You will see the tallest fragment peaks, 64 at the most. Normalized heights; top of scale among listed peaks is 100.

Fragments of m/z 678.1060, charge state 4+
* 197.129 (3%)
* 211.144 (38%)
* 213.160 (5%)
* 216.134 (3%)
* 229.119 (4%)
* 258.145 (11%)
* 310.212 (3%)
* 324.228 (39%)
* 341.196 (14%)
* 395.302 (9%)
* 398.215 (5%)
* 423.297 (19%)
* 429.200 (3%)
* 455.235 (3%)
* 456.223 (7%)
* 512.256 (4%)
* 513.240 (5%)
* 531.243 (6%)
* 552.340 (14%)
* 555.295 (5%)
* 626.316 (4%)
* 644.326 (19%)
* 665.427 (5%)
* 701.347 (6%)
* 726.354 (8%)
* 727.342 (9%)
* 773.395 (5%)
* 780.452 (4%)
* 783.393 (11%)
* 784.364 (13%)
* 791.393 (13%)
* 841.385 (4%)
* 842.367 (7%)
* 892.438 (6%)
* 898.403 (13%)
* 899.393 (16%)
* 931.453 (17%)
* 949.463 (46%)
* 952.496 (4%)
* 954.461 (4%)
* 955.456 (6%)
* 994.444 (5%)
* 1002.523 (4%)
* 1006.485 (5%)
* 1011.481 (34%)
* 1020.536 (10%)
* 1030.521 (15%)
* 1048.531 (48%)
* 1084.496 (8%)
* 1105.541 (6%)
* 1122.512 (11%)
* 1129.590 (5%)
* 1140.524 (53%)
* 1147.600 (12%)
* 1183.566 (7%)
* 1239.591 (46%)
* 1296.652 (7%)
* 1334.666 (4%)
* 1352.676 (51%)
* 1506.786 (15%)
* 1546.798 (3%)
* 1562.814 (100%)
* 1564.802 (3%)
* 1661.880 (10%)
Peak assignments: [(197.129, "VP internal"), (211.144, "PI internal"), (213.160, "LV internal"), (216.134, "b2"), (229.119, "VE internal"), (258.145, "TGV internal"), (310.212, "VPI internal"), (324.228, "PIL internal"), (341.196, "y2"), (398.215, "y3"), (423.297, "VPIL internal"), (429.200, "GEEL internal"), (512.256, "y4"), (531.243, "b5"), (552.340, "PILVE internal"), (626.316, "b6-H2O"), (644.326, "b6"), (665.427, "PILVEL internal"), (726.354, "y6"), (791.393, "b7"), (892.438, "b8"), (898.403, "y8"), (931.453, "b9-H2O"), (949.463, "b9"), (994.444, "y9-NH3"), (1011.481, "y9"), (1020.536, "a10"), (1030.521, "b10-H2O"), (1048.531, "b10"), (1122.512, "y10-H2O"), (1129.590, "b11-H2O"), (1140.524, "y10"), (1147.600, "b11"), (1239.591, "y11"), (1334.666, "y12-H2O"), (1352.676, "y12"), (1562.814, "y14"), (1661.880, "y15")]
Hits:
  SKGEELFTGVVPILVELDGDVNGH(cam)K - 50%
  SKGEELFTGVVPILVELD(cam)GDVNGHK - 20%
  SKGEELFTGVVPILVELDGD(cam)VNGHK - 5%
The fragments leave the site open.
Observed mass: 2708.395 Da

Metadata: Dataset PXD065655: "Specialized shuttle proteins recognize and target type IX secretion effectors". The biological source of the sample is Flavobacterium johnsoniae. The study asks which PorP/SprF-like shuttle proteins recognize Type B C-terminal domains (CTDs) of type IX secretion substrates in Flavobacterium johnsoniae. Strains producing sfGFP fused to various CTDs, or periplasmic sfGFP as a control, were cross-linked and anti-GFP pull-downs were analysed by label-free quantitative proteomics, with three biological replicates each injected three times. Recorded for this sample: strain: CJ1827 (streptomycin-resistant derivative of ATCC 17061); material: cell lysate; medium: Casitone Yeast Extract (CYE); extract: anti-GFP co-immunoprecipitation after DSSO cross-linking. Cleavage enzyme: trypsin. The measurements were made on Q Exactive Plus. Peaks come from MaxQuant's processed lists, in which most multiply charged fragments are given as 1+.